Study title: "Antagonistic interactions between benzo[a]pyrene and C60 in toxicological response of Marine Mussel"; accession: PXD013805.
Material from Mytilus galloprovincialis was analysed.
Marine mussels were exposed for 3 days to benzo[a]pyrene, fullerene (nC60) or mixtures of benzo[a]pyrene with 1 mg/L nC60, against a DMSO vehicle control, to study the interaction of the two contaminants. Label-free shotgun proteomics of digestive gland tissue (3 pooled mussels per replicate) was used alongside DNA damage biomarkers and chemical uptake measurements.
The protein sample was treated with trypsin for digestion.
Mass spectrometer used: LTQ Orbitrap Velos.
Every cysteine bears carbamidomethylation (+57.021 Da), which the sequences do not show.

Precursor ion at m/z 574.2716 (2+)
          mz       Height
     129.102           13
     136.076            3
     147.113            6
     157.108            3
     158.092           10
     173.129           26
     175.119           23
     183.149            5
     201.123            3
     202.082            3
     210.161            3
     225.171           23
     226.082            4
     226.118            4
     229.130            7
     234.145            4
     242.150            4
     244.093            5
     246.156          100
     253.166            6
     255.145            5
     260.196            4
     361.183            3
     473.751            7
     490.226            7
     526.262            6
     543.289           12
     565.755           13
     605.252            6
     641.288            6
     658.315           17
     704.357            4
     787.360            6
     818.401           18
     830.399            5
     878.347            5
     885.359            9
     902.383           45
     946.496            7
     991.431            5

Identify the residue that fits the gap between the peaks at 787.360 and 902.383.
Gap: 115.023 | Match: aspartate (D) | Residue mass: 115.027

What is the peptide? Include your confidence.
RLTGDDEDAR
Confidence in the match: 99%

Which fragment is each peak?
- y(1), 175.119
- y(2), 246.156
- y(3), 361.183
- y(4), 490.226
- y(5), 605.252
- y(8), 878.347
- y(9), 991.431
- b(5), 543.289
- b(6), 658.315
- b(7), 787.360
- b(8), 902.383
- y(1)-18, 157.108
- y(1)-17, 158.092
- y(2)-17, 229.130
- b(2)-17, 253.166
- b(5)-17, 526.262
- b(6)-17, 641.288
- b(8)-17, 885.359
- parent-17(2+), 565.755

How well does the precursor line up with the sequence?
m/z calculated: 574.2705. Resulting error: +1.8 ppm.

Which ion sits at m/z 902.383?
The peak at m/z 902.383 comes from b(8), that is, the first 8 residues (RLTGDDED), charge 1+.

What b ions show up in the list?
b5, b6, b7 and b8.

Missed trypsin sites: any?
Count: 1. Location: after R1.